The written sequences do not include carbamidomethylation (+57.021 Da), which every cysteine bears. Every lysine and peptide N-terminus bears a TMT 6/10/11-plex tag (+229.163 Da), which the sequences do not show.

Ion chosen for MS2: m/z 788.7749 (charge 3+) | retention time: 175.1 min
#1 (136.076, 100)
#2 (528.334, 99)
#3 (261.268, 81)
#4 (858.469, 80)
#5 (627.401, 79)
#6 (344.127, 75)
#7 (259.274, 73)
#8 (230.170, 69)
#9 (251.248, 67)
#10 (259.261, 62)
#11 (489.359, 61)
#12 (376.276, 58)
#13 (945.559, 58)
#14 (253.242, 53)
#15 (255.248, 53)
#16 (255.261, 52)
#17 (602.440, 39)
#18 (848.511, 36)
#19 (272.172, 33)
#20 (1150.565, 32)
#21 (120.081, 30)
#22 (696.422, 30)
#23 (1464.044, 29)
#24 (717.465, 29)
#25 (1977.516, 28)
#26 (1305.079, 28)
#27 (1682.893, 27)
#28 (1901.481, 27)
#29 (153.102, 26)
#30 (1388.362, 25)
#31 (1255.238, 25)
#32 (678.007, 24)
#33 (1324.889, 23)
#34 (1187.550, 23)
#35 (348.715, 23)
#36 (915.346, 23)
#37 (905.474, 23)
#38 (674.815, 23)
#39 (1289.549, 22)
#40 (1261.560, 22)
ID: VAQVCAYELGVPMDLIK (0.99)
PTMs: only the fixed ones
Formula: C101[13C]8H180N22[15N]2O29S2
Precursor mass error: +1.3 ppm
Matched intensity: 46%
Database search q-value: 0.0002
Precursor neutral mass: 2363.303 Da
Ion assignments: imm. Y (136.076), intact tag (230.170), internal-PMD (344.127), y_1 (376.276), y_2 (489.359), b_3 (528.334), y_3 (602.440), b_4 (627.401), y_4 (717.465), y_5 (848.511), b_6 (858.469), y_6 (945.559), b_8 (1150.565)

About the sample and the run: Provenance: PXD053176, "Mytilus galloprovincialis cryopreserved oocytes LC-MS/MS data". Sample from Mytilus galloprovincialis. Sample details: material: oocytes; multiplexed conditions: seawater control, DMSO 1.5 M, ethylene glycol 1.5 M, each cryoprotectant with flash freezing or monitored slow freezing; fraction: 6. The sample was digested using trypsin. Run on LTQ Orbitrap Elite.